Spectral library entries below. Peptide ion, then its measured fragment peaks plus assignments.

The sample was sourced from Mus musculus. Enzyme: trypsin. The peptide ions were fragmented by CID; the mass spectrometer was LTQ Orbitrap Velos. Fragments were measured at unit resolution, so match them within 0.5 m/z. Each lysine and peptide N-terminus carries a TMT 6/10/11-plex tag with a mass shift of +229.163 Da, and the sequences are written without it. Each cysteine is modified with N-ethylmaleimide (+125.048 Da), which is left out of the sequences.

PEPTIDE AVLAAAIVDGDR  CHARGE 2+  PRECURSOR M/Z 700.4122
(230.15 102)
(248.24 43)
(268.15 38)
(273.12 65)
(288.23 94)
(301.26 205) b1
(330.15 29) y3-NH3
(347.11 661) y3
(348.21 38)
(372.30 80) a2
(376.29 33)
(377.28 28)
(400.22 283) b2
(445.23 68) y4-NH3
(462.18 36) y4
(489.26 35)
(513.35 228) b3
(514.32 30) b3 isotope
(539.61 32)
(544.36 28)
(561.24 46) y5
(583.18 34)
(584.42 232) b4
(587.24 35)
(601.37 30)
(615.78 38)
(641.74 37)
(644.02 27)
(647.37 54)
(650.51 34)
(652.58 81)
(655.41 258) b5
(656.42 64) b5 isotope
(657.44 50)
(661.13 67)
(661.93 26)
(664.19 163)
(665.20 49)
(666.62 28)
(668.80 45)
(669.51 55)
(671.92 51)
(673.36 58)
(674.35 129) y6
(678.67 54)
(679.52 129)
(681.32 38)
(682.53 44)
(683.37 84)
(684.59 71)
(685.35 181)
(686.34 66)
(687.15 57)
(688.53 28)
(691.41 106) precursor-H2O++
(713.58 41)
(726.46 389) b6
(727.40 27)
(745.37 129) y7
(755.72 30)
(765.56 26)
(767.95 26)
(792.79 30)
(808.47 37)
(813.79 29)
(816.42 216) y8
(817.39 40) y8 isotope
(829.68 29)
(837.73 667)
(838.66 34)
(839.50 389) b7
(840.46 33) b7 isotope
(850.97 50)
(862.14 39)
(882.29 56)
(887.39 343) y9
(888.53 37) y9 isotope
(905.65 30)
(926.32 42)
(938.59 217) b8
(940.77 28)
(963.79 26)
(966.00 49)
(971.64 37)
(972.69 27)
(1000.46 377) y10
(1001.48 67) y10 isotope
(1053.58 1000) b9
(1054.61 152) b9 isotope
(1099.57 248) y11
(1100.81 52)
(1132.44 35)
(1170.66 102)
(1225.57 355) b11
(1226.48 57) b11 isotope
(1241.62 71)
(1242.64 135)
(1243.66 101)
(1244.56 141)
(1245.63 137)
Reliability: almost certain

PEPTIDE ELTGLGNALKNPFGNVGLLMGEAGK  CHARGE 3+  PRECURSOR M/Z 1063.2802
(345.21 160)
(433.24 161) y2
(472.33 151) b2
(504.40 162) y3
(630.34 223) b4
(655.87 179)
(685.54 139)
(690.38 319) y5
(713.33 171)
(728.61 202) b10++
(729.53 187)
(785.58 641) b11++
(821.38 423) y6
(822.46 175) y6 isotope
(826.54 281)
(852.46 196)
(893.83 263)
(907.38 191) b13++
(908.13 169)
(914.43 131) b7
(934.52 461) y7
(935.64 188) y7 isotope
(936.64 270)
(973.49 152)
(984.61 237)
(985.50 191)
(986.31 130)
(987.29 149)
(993.19 661) b15++
(994.00 335)
(1005.10 169)
(1006.51 151)
(1017.34 139)
(1028.97 192)
(1030.48 134)
(1041.74 234)
(1042.49 515) b16++
(1043.14 656)
(1044.35 202)
(1045.46 266) y16++
(1046.20 144)
(1047.23 134)
(1051.95 161)
(1053.04 142)
(1071.24 200) b17++
(1072.08 169)
(1081.55 163) b9-NH3
(1087.99 162)
(1098.42 267) b9
(1102.19 186) y17++
(1104.60 557) y9
(1105.57 334) y9 isotope
(1106.72 146)
(1114.36 286)
(1121.82 130)
(1127.78 731) b18++
(1128.60 188)
(1129.82 134)
(1153.50 182)
(1173.28 141)
(1184.01 185)
(1184.73 734)
(1194.77 179) y19++
(1203.65 248) y10
(1214.89 165)
(1223.36 292) y20++
(1241.24 219)
(1242.45 1000)
(1243.22 133)
(1249.85 309) b20++
(1250.65 248)
(1267.14 314)
(1274.53 214)
(1277.21 208)
(1278.71 184)
(1292.32 192)
(1300.62 279)
(1309.39 246)
(1317.71 153) y11
(1324.52 151)
(1342.96 364) b22++
(1343.56 138)
(1359.29 282)
(1374.66 276) y12
(1375.78 206) y12 isotope
(1378.61 388) b23++
(1391.02 156)
(1413.66 232)
(1441.26 147)
(1455.92 131) b10
(1480.40 133)
(1507.13 259)
(1515.89 504)
(1517.00 518)
(1569.91 134) b11
(1570.83 239)
(1618.87 264) y14
(1619.76 227) y14 isotope
(1781.83 476)
(1782.96 143)
Reliability: almost certain

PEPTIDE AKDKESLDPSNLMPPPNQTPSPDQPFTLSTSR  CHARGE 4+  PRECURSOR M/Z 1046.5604
(450.33 37) y4
(525.82 28)
(563.44 27) y5
(624.92 84) y11++
(635.36 46)
(636.27 33)
(653.25 33)
(662.89 103)
(664.04 43)
(706.63 183)
(707.87 27)
(716.98 263) y13++
(717.89 47)
(738.99 111)
(767.51 73)
(773.60 28) b3
(779.15 38)
(787.89 292) b8++
(788.54 272)
(789.41 50)
(802.53 44)
(819.36 38)
(880.04 29)
(884.26 82) b18+++
(887.59 31)
(903.02 73)
(903.97 53)
(906.21 32)
(908.43 182) y8
(909.50 48) y8 isotope
(910.56 27)
(912.19 201)
(918.01 582) b19+++
(919.01 85)
(937.03 139) y17++ or b11++
(973.47 75)
(974.45 28)
(979.38 127) b21+++
(980.13 33)
(985.56 50) y18++
(993.64 300) b12++
(994.64 47)
(1003.54 36)
(1004.67 34)
(1013.49 37)
(1014.65 186)
(1015.60 52)
(1016.65 74)
(1022.07 32)
(1025.22 153) y19-H2O++
(1026.15 110)
(1029.54 58)
(1031.70 40)
(1034.20 797) y19++
(1035.09 293)
(1036.39 43)
(1037.56 42)
(1050.61 35)
(1059.03 824) b13++
(1059.67 1000)
(1060.72 180)
(1061.68 32)
(1081.16 41)
(1092.71 188) b24+++
(1107.44 67)
(1108.22 61)
(1207.77 35)
(1230.76 31)
(1239.48 72)
(1240.37 31)
(1242.17 53)
(1245.44 107) b28+++
(1246.20 91)
(1248.52 83) y11
(1249.60 28) y11 isotope
(1257.66 28)
(1261.61 28)
(1274.67 46)
(1275.66 34)
(1291.30 43)
(1302.24 33)
(1325.88 79) b18++
(1335.56 33) y12
(1337.66 31)
(1345.61 30)
(1367.02 34)
(1367.76 82)
(1376.46 376) b19++
(1377.32 121)
(1378.20 49)
(1432.63 320) y13
(1433.66 253) y13 isotope
(1434.62 72)
(1459.58 31)
(1468.27 38) b21++
(1469.23 37)
(1470.28 28)
(1534.63 30)
(1574.89 60) b8
(1575.87 40) b8 isotope
Reliability: almost certain

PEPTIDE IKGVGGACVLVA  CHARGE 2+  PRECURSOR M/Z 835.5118
(521.32 10)
(555.93 13)
(557.43 46)
(558.28 15)
(605.46 46)
(635.45 123) b8++
(636.35 28)
(670.90 41)
(671.91 14)
(684.36 11)
(684.97 370) b9++
(685.95 71)
(690.50 14)
(693.61 13)
(699.38 16)
(700.43 21)
(727.29 26)
(728.32 14)
(741.48 1000) b10++
(742.44 172)
(756.51 19)
(757.57 19)
(769.17 12)
(773.21 22)
(777.02 44)
(777.93 12)
(781.98 13)
(791.00 848) b11++
(791.96 122)
(800.15 10)
(814.95 12)
(816.08 15)
(818.35 10)
(820.48 18)
(824.03 12)
(826.57 23) precursor-H2O++
(846.33 15)
(856.58 27) b4
(913.54 10)
(914.95 31)
(925.33 10)
(1041.65 21) b7
(1113.68 12)
(1260.43 11)
(1312.73 13)
(1368.71 25) b9
(1440.74 13)
(1512.89 13)
Reliability: almost certain